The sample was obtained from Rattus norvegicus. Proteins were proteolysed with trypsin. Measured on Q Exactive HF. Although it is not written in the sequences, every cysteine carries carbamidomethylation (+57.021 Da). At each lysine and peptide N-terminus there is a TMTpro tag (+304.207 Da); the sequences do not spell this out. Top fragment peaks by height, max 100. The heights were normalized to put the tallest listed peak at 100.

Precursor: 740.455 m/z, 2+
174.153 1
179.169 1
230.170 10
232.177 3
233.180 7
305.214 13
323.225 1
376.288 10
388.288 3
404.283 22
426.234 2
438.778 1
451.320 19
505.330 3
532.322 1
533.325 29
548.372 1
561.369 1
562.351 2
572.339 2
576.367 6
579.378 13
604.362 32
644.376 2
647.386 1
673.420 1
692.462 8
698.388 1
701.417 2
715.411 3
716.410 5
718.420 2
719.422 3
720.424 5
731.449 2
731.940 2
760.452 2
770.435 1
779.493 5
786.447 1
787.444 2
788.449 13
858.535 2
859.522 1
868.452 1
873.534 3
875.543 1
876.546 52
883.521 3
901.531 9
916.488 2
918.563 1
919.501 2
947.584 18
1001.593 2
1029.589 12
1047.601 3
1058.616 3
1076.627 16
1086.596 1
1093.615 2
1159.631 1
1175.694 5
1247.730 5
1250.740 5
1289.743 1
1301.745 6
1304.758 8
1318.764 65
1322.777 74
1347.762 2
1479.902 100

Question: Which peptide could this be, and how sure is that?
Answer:
1) VEAPSLQK, 99%

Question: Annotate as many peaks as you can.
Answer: 305.21: whole tag; 376.29: a1; 404.28: b1; 426.23: internal PSLQ; 438.78: y5^2+; 451.32: y1; 505.33: a2; 533.33: b2; 561.37: y2-H2O; 562.35: y2-NH3; 576.37: a3; 579.38: y2; 604.36: b3; 673.42: a4; 692.46: y3; 701.42: b4; 731.45: prec-H2O^2+; 731.94: prec-NH3^2+; 760.45: a5; 770.44: b5-H2O; 779.49: y4; 788.45: b5; 858.54: y5-H2O; 859.52: y5-NH3; 873.53: a6; 876.55: y5; 883.52: b6-H2O; 901.53: b6; 947.58: y6; 1001.59: a7; 1029.59: b7; 1058.62: y7-H2O; 1076.63: y7; 1479.90: prec

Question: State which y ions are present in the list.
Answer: y1, y2, y3, y4, y5, y6 and y7.

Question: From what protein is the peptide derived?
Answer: G protein-regulated inducer of neurite outgrowth 1 (Gprin1, A0A8I6AJM0), residues 562 to 569.

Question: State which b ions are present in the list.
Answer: b1, b2, b3, b4, b5, b6 and b7.